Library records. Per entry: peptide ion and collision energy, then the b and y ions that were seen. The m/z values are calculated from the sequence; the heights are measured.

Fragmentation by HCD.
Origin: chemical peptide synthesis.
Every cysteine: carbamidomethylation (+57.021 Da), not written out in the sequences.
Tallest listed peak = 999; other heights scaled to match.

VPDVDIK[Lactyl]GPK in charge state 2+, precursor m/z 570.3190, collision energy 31
147.113 / 155 y1
197.128 / 96 b2
244.166 / 68 y2
301.187 / 168 y3
312.155 / 208 b3
411.224 / 30 b4
414.745 / 2 y7(2+)
472.258 / 2 y8(2+)
501.303 / 37 y4
520.785 / 999 y9(2+)
526.251 / 18 b5
614.387 / 120 y5
639.335 / 3 b6
729.414 / 239 y6
828.483 / 290 y7
943.509 / 429 y8
1040.562 / 179 y9

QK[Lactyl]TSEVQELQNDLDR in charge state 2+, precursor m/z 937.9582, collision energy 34
175.119 / 999 y1
290.146 / 90 y2
329.182 / 496 b2
403.230 / 419 y3
430.230 / 234 b3
518.257 / 90 y4
632.300 / 437 y5
760.358 / 436 y6
873.431 / 562 b7
873.442 / 562 y7
1002.474 / 528 b8
1002.485 / 528 y8
1130.544 / 879 y9
1229.612 / 671 y10
1358.655 / 335 y11
1445.687 / 556 y12
1546.734 / 734 y13

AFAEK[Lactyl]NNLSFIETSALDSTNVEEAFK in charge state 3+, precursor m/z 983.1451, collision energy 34
147.113 / 838 y1
183.113 / 201 y3(2+)
219.113 / 450 b2
290.150 / 169 b3
294.181 / 374 y2
312.155 / 220 y5(2+)
365.218 / 427 y3
419.193 / 180 b4
494.261 / 483 y4
619.309 / 191 b5
623.304 / 477 y5
654.335 / 167 b11(2+)
722.372 / 210 y6
836.415 / 265 y7
848.415 / 999 b15(2+)
937.463 / 194 y8
960.479 / 171 b8
962.470 / 169 b17(2+)
1024.495 / 437 y9
1047.510 / 175 b9
1139.521 / 745 y10
1194.579 / 194 b10
1252.606 / 389 y11
1307.663 / 212 b11
1640.765 / 266 y15

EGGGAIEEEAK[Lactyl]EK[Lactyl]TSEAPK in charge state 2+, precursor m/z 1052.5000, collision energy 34
244.166 / 999 y2
315.203 / 412 y3
372.151 / 380 b5
531.277 / 359 y5
832.441 / 397 y7
961.484 / 750 y8
1161.600 / 488 y9
1361.679 / 430 y11
1490.722 / 500 y12
1619.765 / 428 y13

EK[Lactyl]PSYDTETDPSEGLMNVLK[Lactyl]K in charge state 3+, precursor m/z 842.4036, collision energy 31
147.113 / 716 y1
330.166 / 999 b2
347.229 / 859 y2
396.674 / 9 b6(2+)
427.219 / 71 b3
460.313 / 518 y3
514.251 / 237 b4
552.310 / 28 y9(2+)
559.381 / 239 y4
562.243 / 9 b9(2+)
644.352 / 763 y11(2+)
673.424 / 360 y5
677.314 / 28 b5
776.320 / 77 b13(2+)
792.341 / 105 b6
804.465 / 575 y6
804.831 / 27 b14(2+)
893.389 / 265 b7
917.549 / 158 y7
974.570 / 837 y8
1022.431 / 55 b8
1103.613 / 72 y9
1123.479 / 60 b9
1190.645 / 337 y10
1238.506 / 195 b10
1287.698 / 329 y11
1503.772 / 74 y13
1632.815 / 45 y14

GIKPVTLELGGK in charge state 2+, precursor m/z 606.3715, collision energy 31
147.113 / 253 y1
171.113 / 80 b2
204.134 / 15 y2
261.156 / 132 y3
299.208 / 12 b3
374.240 / 110 y4
457.271 / 115 y9(2+)
495.329 / 16 b5
503.282 / 67 y5
521.319 / 91 y10(2+)
616.366 / 9 y6
717.414 / 42 y7
816.483 / 41 y8
838.503 / 21 b8
913.535 / 999 y9
1008.609 / 13 b10
1041.630 / 43 y10

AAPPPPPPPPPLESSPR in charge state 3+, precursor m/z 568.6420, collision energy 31
175.119 / 536 y1
240.134 / 74 b3
272.172 / 58 y2
337.187 / 144 b4
359.204 / 120 y3
393.211 / 218 y7(2+)
434.240 / 224 b5
441.738 / 222 y8(2+)
446.236 / 231 y4
490.264 / 363 y9(2+)
531.293 / 338 b6
538.790 / 134 y10(2+)
575.278 / 389 y5
587.317 / 69 y11(2+)
628.345 / 21 b7
635.843 / 96 y12(2+)
684.370 / 59 y13(2+)
688.362 / 473 y6
732.896 / 63 y14(2+)
781.422 / 55 y15(2+)
785.415 / 959 y7
822.451 / 32 b9
882.468 / 999 y8
979.521 / 382 y9
1076.573 / 37 y10
1173.626 / 49 y11

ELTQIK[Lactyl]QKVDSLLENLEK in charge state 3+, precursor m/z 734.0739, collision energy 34
147.113 / 999 y1
243.134 / 799 b2
276.155 / 186 y2
389.239 / 169 y3
503.282 / 229 y4
585.324 / 160 b5
632.325 / 295 y5
745.409 / 509 y6
808.449 / 390 y13(2+)
945.525 / 413 y8
1060.552 / 470 y9
1159.620 / 268 y10

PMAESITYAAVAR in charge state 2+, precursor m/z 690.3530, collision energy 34
175.119 / 244 y1
229.101 / 449 b2
246.156 / 60 y2
300.138 / 288 b3
345.224 / 33 y3
416.262 / 50 y4
429.180 / 170 b4
487.299 / 131 y5
516.212 / 77 b5
629.296 / 27 b6
650.362 / 229 y6
751.410 / 566 y7
864.494 / 287 y8
951.526 / 627 y9
1080.568 / 483 y10
1151.605 / 999 y11
1282.646 / 350 y12

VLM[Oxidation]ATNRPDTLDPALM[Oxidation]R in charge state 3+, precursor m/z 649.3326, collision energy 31
175.119 / 341 y1
213.160 / 524 b2
253.641 / 18 y4(2+)
302.168 / 288 y5(2+)
322.154 / 14 y2
359.681 / 14 y6(2+)
360.195 / 193 b3
435.238 / 40 y3
506.276 / 65 y4
532.280 / 14 b5
558.279 / 57 b10(2+)
572.787 / 23 y10(2+)
603.328 / 999 y5
646.323 / 31 b6
650.838 / 21 y11(2+)
707.859 / 50 y12(2+)
718.355 / 95 y6
758.383 / 208 y13(2+)
793.901 / 580 y14(2+)
802.424 / 8 b7
831.439 / 4 y7
867.419 / 476 y15(2+)
899.477 / 20 b8
923.961 / 17 y16(2+)
932.487 / 47 y8
1014.504 / 2 b9
1115.551 / 18 b10
1144.567 / 41 y10